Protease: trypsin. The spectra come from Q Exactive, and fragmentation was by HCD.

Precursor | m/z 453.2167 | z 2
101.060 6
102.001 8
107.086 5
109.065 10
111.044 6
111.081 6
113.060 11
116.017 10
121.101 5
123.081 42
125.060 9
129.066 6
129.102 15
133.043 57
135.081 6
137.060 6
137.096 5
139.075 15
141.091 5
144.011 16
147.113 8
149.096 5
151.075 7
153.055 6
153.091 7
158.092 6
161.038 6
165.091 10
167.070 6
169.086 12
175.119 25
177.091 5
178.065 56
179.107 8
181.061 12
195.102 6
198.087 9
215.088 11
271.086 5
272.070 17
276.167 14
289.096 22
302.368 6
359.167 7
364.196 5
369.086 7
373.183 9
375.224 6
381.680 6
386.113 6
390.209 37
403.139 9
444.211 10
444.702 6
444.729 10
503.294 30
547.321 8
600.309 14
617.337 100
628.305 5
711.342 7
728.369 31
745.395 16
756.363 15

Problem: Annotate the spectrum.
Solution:
- 175.119: y1 +R
- 276.167: y2 +T
- 390.209: y3 +N
- 503.294: y4 +L
- 617.337: y5 +N
- 745.395: y6 +Q
- 289.096: b2 +C[+57.0215]Q
- 403.139: b3 +N
- 158.092: y1-NH3
- 373.183: y3-NH3
- 600.309: y5-NH3
- 728.369: y6-NH3
- 364.196: y6-H2O++
- 271.086: b2-H2O
- 272.070: b2-NH3
- 386.113: b3-NH3
- 133.043: a1
- 444.211: prec-H2O++
- 444.702: prec-NH3++

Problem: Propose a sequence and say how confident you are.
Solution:
* C[+57.0215]QNLNTR - 99%

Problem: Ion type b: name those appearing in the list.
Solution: b2 and b3.

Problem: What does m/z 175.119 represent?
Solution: The annotation at m/z 175.119 is y1, which stands for the last residue (R), charge 1+.